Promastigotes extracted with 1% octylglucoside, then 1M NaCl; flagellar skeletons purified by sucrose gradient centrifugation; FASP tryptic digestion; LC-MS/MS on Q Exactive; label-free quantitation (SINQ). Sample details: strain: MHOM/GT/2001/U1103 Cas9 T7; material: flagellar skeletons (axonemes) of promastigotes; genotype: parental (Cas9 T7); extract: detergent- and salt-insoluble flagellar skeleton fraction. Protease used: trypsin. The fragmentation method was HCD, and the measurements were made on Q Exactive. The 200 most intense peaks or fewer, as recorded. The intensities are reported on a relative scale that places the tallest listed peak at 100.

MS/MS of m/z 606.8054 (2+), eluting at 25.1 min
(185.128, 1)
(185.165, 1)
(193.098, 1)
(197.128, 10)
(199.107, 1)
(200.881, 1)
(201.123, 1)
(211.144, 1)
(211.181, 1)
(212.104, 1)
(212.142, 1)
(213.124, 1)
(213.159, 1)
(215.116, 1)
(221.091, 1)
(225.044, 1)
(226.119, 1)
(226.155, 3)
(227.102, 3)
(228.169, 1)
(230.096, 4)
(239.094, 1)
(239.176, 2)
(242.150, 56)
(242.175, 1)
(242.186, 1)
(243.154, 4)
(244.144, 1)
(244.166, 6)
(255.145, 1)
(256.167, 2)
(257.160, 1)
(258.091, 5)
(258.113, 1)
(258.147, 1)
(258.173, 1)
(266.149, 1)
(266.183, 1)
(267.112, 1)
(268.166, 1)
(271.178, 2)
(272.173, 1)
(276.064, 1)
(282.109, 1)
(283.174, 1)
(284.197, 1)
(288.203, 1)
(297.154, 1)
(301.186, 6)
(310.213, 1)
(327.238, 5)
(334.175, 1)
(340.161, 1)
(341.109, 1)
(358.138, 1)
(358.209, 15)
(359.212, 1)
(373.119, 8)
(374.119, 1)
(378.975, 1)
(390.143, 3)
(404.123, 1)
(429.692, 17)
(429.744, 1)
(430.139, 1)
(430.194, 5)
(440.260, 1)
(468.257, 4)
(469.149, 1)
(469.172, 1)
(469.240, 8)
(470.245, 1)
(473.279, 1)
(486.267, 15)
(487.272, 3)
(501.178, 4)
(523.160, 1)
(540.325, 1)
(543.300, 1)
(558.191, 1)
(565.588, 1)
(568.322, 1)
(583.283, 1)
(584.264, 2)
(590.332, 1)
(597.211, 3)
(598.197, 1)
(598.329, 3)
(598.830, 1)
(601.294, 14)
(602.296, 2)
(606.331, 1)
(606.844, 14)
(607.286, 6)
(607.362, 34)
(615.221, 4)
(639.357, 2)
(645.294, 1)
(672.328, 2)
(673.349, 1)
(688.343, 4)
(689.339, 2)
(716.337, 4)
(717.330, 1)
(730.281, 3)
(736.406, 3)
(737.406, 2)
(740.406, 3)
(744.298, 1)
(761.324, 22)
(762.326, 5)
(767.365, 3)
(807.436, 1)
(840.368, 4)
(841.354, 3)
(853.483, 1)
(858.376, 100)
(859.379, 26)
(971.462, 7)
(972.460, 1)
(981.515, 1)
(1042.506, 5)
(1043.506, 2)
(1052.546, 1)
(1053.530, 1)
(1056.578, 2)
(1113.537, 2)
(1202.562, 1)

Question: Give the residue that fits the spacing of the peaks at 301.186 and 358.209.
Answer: The residue matching the gap of 57.023 is glycine (G), residue mass 57.021.

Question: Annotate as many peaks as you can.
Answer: y2 +PK at 244.166, y3 +G at 301.186, y4 +G at 358.209, y5 +Q at 486.267, y6 +D at 601.294, y7 +C(+57.02) at 761.324, y8 +P at 858.376, y8²⁺ at 429.692, y9 +L at 971.462, y10 +A at 1042.506, y11 +A at 1113.537, b3 +VAA at 242.150, y2-H2O at 226.155, y3-H2O at 283.174, y5-NH3 at 469.240, y6-H2O at 583.283, y6-NH3 at 584.264, y7-NH3 at 744.298, y8-H2O at 840.368, y8-NH3 at 841.354, int AL at 185.128, int LP at 211.144, int GGP at 212.104, int PC(+57.02)-CO at 230.096, int AAL at 256.167, int PC(+57.02) at 258.091, int C(+57.02)D at 276.064, int QGGP at 340.161, int DQGG at 358.138, int PC(+57.02)D at 373.119, int C(+57.02)DQ at 404.123, int PC(+57.02)DQ at 501.178, int PC(+57.02)DQGG at 615.221, b3 13C at 243.154, y4 13C at 359.212, int PC(+57.02)D 13C at 374.119, y8²⁺ 13C at 430.194, y5-NH3 13C at 470.245, y5 13C at 487.272, y6 13C at 602.296, y7 13C at 762.326, y8 13C at 859.379, y9 13C at 972.460, y10 13C at 1043.506

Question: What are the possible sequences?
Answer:
* VAALPC(+57.02)DQGGPK, 99%

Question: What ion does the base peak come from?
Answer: The signal at m/z 858.376 is annotated y8: the last 8 residues (PCDQGGPK), charge 1+.

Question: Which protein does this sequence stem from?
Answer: Mitochondrial carrier protein (LMXM_29_2240, E9B0Z7), residues 48 to 59.

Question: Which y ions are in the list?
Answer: y2, y3, y4, y5, y6, y7, y8, y9, y10 and y11.